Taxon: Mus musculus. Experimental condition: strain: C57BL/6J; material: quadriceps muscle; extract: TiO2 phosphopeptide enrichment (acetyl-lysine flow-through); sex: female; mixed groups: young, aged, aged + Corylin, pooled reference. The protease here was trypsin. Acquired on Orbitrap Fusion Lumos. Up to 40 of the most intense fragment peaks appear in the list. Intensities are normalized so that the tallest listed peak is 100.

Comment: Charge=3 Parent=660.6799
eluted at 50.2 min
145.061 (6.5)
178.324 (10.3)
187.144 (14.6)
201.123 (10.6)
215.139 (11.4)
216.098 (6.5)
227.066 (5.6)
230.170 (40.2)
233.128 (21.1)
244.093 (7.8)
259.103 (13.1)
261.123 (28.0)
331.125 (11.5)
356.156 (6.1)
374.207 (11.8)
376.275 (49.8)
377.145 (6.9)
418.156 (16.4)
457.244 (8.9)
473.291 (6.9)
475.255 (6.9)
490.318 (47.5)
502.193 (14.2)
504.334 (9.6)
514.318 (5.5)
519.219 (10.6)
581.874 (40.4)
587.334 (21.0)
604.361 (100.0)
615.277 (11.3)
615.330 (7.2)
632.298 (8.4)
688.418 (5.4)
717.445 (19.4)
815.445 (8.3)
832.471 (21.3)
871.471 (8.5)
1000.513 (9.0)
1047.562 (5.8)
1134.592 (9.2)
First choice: SGNPYITLSSQDINNK[TMT6plex]
Match confidence: almost certain, 99%
Alternatives: none close
Modifications: a TMT 6/10/11-plex tag on K16 | Molecular formula: C82[13C]4H139N22[15N]O30 | Monoisotopic mass: 1979.0163 Da | Precursor mass error: +0.8 ppm | Intensity explained: 82% | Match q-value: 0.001 | Protein match: Alpha-actinin-3 (Actn3, O88990) | Residues the ladder does not order: S1-G2, T7-L8, S10-Q11
Labelled peaks:
| m/z | ion |
|---|---|
| 145.061 | b_2 |
| 187.144 | internal IT-CO |
| 201.123 | internal LS |
| 215.139 | internal IT |
| 216.098 | internal SQ |
| 230.170 | cleaved tag |
| 233.128 | internal PY-CO |
| 244.093 | internal QD |
| 259.103 | b_3 |
| 261.123 | internal PY |
| 331.125 | internal SQD |
| 356.156 | b_4 |
| 374.207 | internal PYI |
| 376.275 | y_1 |
| 418.156 | internal SSQD |
| 473.291 | y_2-NH3 |
| 475.255 | internal PYIT |
| 490.318 | y_2 |
| 502.193 | b_5-NH3 |
| 519.219 | b_5 |
| 587.334 | y_3-NH3 |
| 604.361 | y_3 |
| 615.277 | b_6-NH3 |
| 632.298 | b_6 |
| 717.445 | y_4 |
| 815.445 | y_5-NH3 |
| 832.471 | y_5 |
| 1047.562 | y_7 |
| 1134.592 | y_8 |